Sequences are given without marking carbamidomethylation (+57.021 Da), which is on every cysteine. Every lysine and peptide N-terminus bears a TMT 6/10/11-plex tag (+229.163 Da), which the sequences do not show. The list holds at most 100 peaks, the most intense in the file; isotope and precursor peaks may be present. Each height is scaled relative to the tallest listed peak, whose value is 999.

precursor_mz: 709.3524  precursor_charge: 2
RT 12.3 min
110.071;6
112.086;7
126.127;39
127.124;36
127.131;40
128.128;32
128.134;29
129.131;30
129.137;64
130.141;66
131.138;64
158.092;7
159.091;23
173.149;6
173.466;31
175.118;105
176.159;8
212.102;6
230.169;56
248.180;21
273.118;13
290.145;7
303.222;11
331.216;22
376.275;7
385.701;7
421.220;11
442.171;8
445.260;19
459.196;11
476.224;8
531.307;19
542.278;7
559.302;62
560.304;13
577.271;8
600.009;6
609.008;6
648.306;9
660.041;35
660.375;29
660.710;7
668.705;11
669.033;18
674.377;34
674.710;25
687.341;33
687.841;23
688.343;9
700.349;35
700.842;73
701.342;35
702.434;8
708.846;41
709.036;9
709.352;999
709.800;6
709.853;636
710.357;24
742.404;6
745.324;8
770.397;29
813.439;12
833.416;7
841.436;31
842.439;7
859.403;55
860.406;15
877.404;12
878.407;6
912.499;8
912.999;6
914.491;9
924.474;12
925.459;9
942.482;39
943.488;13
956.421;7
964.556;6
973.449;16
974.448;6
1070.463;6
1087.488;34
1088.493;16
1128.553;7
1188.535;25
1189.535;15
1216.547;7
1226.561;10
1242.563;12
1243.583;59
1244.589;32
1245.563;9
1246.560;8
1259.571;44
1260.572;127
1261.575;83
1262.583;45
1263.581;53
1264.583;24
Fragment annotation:
* 112.086 = imm R-NH3
* 126.127 = tag reporter
* 127.124 = tag reporter
* 127.131 = tag reporter
* 128.128 = tag reporter
* 128.134 = tag reporter
* 129.131 = tag reporter
* 129.137 = tag reporter
* 130.141 = tag reporter
* 131.138 = tag reporter
* 158.092 = y1-NH3
* 159.091 = imm W
* 175.118 = y1
* 212.102 = NP internal
* 230.169 = whole tag
* 273.118 = y2-NH3
* 290.145 = y2
* 303.222 = a1
* 331.216 = b1
* 445.260 = b2
* 459.196 = y3-NH3
* 476.224 = y3
* 531.307 = a3
* 542.278 = b3-NH3
* 559.302 = b3
* 560.304 = b3 M+1
* 577.271 = y4
* 648.306 = y5
* 700.349 = precursor-H2O++
* 700.842 = precursor-NH3++
* 701.342 = precursor-NH3++ M+1
* 709.352 = precursor++
* 709.853 = precursor++ M+1
* 710.357 = precursor++ M+2
* 742.404 = a5
* 745.324 = y6-NH3
* 770.397 = b5
* 813.439 = a6
* 841.436 = b6
* 842.439 = b6 M+1
* 859.403 = y7
* 860.406 = y7 M+1
* 914.491 = a7
* 924.474 = b7-H2O
* 925.459 = b7-NH3
* 942.482 = b7
* 943.488 = b7 M+1
* 956.421 = y8-NH3
* 973.449 = y8
* 974.448 = y8 M+1
* 1070.463 = y9-NH3
* 1087.488 = y9
* 1088.493 = y9 M+1
* 1128.553 = b8
* 1226.561 = b9-NH3
* 1243.583 = b9
* 1244.589 = b9 M+1
First choice: TNNPNATWDR
Estimated probability: 99%
Precursor error: -3.3 ppm | Source protein: HIT-type domain-containing protein (CTHT_0002150, G0RZ93) | Location: 201-210 | Residues whose order the peaks leave open: P4-N5

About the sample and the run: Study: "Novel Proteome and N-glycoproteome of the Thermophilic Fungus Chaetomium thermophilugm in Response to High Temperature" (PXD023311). Derived from Thermochaetoides thermophila. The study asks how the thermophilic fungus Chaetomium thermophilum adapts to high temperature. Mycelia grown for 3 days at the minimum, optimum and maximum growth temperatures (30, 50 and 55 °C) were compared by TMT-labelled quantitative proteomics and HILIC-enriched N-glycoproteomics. Sample conditions: strain: CGMCC 3.17990; material: mycelium; medium: CCM medium; time: 3 days growth; temperature: 30, 50 and 55 °C mixed in one TMT set; fraction: 14. Proteins were digested with trypsin. Instrument = Q Exactive Plus; fragmentation = HCD.